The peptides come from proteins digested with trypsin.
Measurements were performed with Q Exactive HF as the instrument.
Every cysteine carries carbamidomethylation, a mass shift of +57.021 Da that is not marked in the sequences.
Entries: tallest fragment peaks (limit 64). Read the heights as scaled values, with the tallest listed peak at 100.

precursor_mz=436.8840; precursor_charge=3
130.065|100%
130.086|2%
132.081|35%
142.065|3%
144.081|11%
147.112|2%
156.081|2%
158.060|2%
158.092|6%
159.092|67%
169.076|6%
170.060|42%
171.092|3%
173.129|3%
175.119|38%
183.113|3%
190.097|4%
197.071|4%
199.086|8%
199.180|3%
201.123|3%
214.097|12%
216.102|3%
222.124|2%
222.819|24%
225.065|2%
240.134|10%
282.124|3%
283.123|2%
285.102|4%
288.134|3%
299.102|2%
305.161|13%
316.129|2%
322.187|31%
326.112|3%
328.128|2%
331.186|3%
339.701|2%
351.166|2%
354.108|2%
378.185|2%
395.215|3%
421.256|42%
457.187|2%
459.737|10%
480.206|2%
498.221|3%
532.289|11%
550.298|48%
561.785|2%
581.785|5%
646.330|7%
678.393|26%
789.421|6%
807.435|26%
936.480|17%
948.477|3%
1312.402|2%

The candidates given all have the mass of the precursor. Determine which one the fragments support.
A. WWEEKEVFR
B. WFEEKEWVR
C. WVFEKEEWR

Best fit: A
Matched b and y ions stand at 9 for A, 2 for B and 2 for C.

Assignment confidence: very high
Peak identities: 175.119 -> y1, 322.187 -> y2, 421.256 -> y3, 550.298 -> y4, 678.393 -> y5, 339.701 -> y5++, 807.435 -> y6, 936.480 -> y7, 561.785 -> y8++, 158.092 -> y1-NH3, 305.161 -> y2-NH3, 532.289 -> y4-H2O, 331.186 -> y5-NH3++, 789.421 -> y6-H2O, 395.215 -> y6-H2O++, 459.737 -> y7-H2O++, 288.134 -> WE-CO internal, 316.129 -> WE internal, 159.092 -> imm W